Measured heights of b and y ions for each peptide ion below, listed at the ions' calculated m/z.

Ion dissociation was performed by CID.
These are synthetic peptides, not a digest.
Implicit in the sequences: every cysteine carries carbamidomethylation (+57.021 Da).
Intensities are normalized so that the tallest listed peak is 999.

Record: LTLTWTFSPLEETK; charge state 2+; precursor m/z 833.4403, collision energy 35
248.160	13	y2
328.223	6	b3
377.203	35	y3
402.211	1	y7^2
429.271	72	b4
475.745	2	y8^2
506.246	37	y4
526.269	1	y9^2
615.350	81	b5
619.309	43	y10^2
619.330	43	y5
669.832	31	y11^2
716.383	462	y6
716.398	462	b6
726.374	94	y12^2
776.898	12	y13^2
803.415	751	y7
863.466	69	b7
950.483	716	y8
950.498	716	b8
1047.551	3	b9
1051.531	999	y9
1160.635	20	b10
1237.610	476	y10
1289.678	39	b11
1338.658	236	y11
1418.720	51	b12
1451.742	50	y12
1519.768	32	b13
1552.789	2	y13

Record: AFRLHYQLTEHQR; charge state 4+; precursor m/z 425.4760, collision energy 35
152.092	19	y2^2
175.119	242	y1
188.111	40	b3^2
190.431	10	y4^3
209.124	35	b5^3
219.113	103	b2
220.622	496	y3^2
224.114	20	y5^3
263.478	81	b6^3
285.143	132	y4^2
303.178	671	y2
304.495	125	y7^3
306.164	53	b7^3
313.182	945	b5^2
335.667	235	y5^2
343.859	83	b8^3
358.849	243	y8^3
375.214	143	b3
377.542	190	b9^3
392.209	578	y6^2
394.714	294	b6^2
404.535	264	y9^3
420.556	197	b10^3
440.236	710	y3
442.230	87	y10^3
456.238	232	y7^2
458.743	490	b7^2
466.242	292	b11^3
488.298	321	b4
494.264	476	y11^3
508.928	217	b12^3
515.285	343	b8^2
537.770	999	y8^2
543.287	616	y12^3
565.809	207	b9^2
569.279	197	y4
606.299	99	y9^2
625.357	834	b5
630.330	372	b10^2
670.327	307	y5
698.860	51	b11^2
762.889	4	b12^2
783.411	244	y6
788.420	78	b6
911.469	10	y7
916.479	35	b7

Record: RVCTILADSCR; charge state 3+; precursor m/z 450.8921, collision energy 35
168.078	1	y2^2
175.119	30	y1
208.607	2	b3^2
211.594	9	y3^2
256.177	12	b2
259.131	23	b4^2
269.108	31	y4^2
304.626	263	y5^2
315.673	487	b5^2
335.150	50	y2
361.169	651	y6^2
372.215	999	b6^2
407.734	704	b7^2
416.207	34	b3
417.711	22	y7^2
422.182	212	y3
465.247	119	b8^2
468.234	63	y8^2
508.763	88	b9^2
517.255	153	b4
537.209	761	y4
548.250	4	y9^2
608.246	740	y5
630.339	842	b5
721.330	518	y6
743.423	276	b6
814.460	19	b7
834.414	2	y7
929.487	3	b8

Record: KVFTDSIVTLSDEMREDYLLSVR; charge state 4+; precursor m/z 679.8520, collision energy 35
228.171	8	b2
237.655	21	y4^2
274.187	43	y2
294.197	47	y5^2
296.160	17	b5^2
361.219	355	y3
375.239	27	b3
375.729	30	y6^2
384.212	13	y9^3
396.219	44	b7^2
427.892	7	y10^3
433.243	10	y7^2
445.753	58	b8^2
474.303	743	y4
476.287	360	b4
496.277	109	b9^2
509.249	26	y12^3
552.819	113	b10^2
574.963	68	b15^3
575.814	145	y9^2
575.954	145	y14^3
587.388	284	y5
591.314	64	b5
596.335	110	b11^2
609.637	104	y15^3
617.977	72	b16^3
641.335	167	y10^2
642.659	206	y16^3
656.319	251	b17^3
705.856	119	y11^2
709.365	52	y18^3
710.674	729	b18^3
718.369	83	b13^2
747.707	572	y19^3
748.368	572	b19^3
750.451	99	y6
763.369	346	y12^2
781.390	55	y20^3
786.063	269	b20^3
791.430	271	b7
806.885	999	y13^2
815.074	289	b21^3
848.096	115	b22^3
861.940	85	b15^2
863.427	252	y14^2
863.435	252	y22^3
865.478	99	y7
890.498	160	b8
913.951	525	y15^2
926.461	50	b16^2
963.485	154	y16^2
983.975	627	b17^2
991.546	61	b9
994.520	21	y8
1020.028	16	y17^2
1063.544	10	y18^2
1065.507	755	b18^2
1104.630	15	b10
1121.057	10	y19^2
1122.049	351	b19^2
1150.621	3	y9
1171.581	9	y20^2
1222.107	3	b21^2
1851.916	1	b16

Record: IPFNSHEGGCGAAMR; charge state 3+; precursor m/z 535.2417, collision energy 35
175.119	12	y1
189.102	2	y3^2
211.144	35	b2
253.131	2	y5^2
306.159	19	y2
333.147	21	y6^2
348.677	25	b6^2
358.213	17	b3
361.657	7	y7^2
377.197	65	y3
390.168	8	y8^2
413.198	57	b7^2
441.709	25	b8^2
448.234	43	y4
454.689	53	y9^2
472.255	16	b4
505.255	181	y5
523.219	85	y10^2
550.235	37	b10^2
559.287	4	b5
566.735	71	y11^2
578.746	16	b11^2
623.756	262	y12^2
649.783	21	b13^2
665.286	39	y6
697.290	999	y13^2
715.303	9	b14^2
722.307	37	y7
779.329	112	y8
825.389	8	b7
882.410	4	b8
908.371	37	y9
939.432	10	b9
1045.430	6	y10
1099.463	1	b10
1132.462	4	y11
1246.505	1	y12
1298.558	1	b13

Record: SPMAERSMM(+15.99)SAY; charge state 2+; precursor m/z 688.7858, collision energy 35
253.118	20	y2
316.133	9	b3
340.150	36	y3
380.176	14	b7^2
387.170	23	b4
431.183	5	y7^2
487.186	41	y4
516.212	42	b5
519.214	95	b9^2
531.223	14	y9^2
562.730	196	b10^2
596.743	25	y10^2
598.249	999	b11^2
618.226	33	y5
645.270	57	y11^2
672.313	100	b6
705.258	12	y6
759.345	32	b7
861.359	49	y7
890.386	88	b8
990.402	45	y8
1037.421	165	b9
1061.439	51	y9
1124.453	47	b10
1192.479	20	y10
1195.490	69	b11

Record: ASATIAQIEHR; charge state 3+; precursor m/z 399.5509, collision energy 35
156.593	4	y2^2
159.076	106	b2
175.119	9	y1
230.114	2	b3
277.656	5	y4^2
312.178	14	y2
341.685	19	y5^2
377.204	68	y6^2
433.746	88	y7^2
441.220	11	y3
444.245	12	b5
484.270	228	y8^2
515.282	4	b6
519.788	999	y9^2
554.305	38	y4
563.304	281	y10^2
643.341	5	b7
682.363	3	y5

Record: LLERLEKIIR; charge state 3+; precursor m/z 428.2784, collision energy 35
144.605	1	y2^2
175.119	51	y1
201.147	21	y3^2
227.175	81	b2
256.663	26	b4^2
265.195	24	y4^2
288.203	95	y2
313.205	4	b5^2
329.716	5	y5^2
356.218	14	b3
377.727	13	b6^2
386.258	9	y6^2
401.287	156	y3
441.774	8	b7^2
464.309	153	y7^2
498.316	53	b8^2
512.319	18	b4
528.830	999	y8^2
529.382	634	y4
554.858	18	b9^2
585.372	481	y9^2
625.403	14	b5
658.425	11	y5
754.446	56	b6
771.509	10	y6
882.541	19	b7
995.625	1	b8